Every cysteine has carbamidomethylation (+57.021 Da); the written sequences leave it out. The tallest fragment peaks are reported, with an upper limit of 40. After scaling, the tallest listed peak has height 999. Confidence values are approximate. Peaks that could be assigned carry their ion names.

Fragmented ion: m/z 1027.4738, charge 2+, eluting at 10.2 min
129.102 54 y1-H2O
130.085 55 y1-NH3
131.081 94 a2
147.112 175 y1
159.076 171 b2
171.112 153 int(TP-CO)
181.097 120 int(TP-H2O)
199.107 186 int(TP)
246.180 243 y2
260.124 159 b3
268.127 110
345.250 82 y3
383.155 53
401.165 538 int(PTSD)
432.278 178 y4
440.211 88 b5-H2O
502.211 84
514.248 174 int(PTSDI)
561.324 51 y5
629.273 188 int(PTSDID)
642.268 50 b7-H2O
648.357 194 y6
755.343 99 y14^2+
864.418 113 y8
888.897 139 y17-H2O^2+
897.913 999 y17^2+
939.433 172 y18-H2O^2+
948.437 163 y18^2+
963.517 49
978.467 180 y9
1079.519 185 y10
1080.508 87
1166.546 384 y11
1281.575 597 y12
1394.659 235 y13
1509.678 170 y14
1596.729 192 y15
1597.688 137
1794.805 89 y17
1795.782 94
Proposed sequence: SATPTSDIDSTNSESESVVK
Probability: 99%
Share of listed intensity explained: 92%
Bond coverage: 16 of 19
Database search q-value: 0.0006
From protein: Coactosin (DDB_G0295683, B0G198)
Neutral mass: 2052.933 Da
Residues the ladder does not order: S1-A2, P4-T5, S13-E14

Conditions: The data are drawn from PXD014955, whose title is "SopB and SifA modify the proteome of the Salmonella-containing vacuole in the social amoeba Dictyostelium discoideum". The study's record names Dictyostelium discoideum and Salmonella enterica subsp. enterica serovar Typhimurium str. 14028S. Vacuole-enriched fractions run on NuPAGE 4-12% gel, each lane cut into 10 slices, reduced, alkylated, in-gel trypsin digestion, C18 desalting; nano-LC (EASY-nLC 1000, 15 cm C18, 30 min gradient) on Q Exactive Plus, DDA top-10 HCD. Recorded for this sample: fraction: gel slice 1. Protease used: trypsin. Peptide fragmentation: HCD.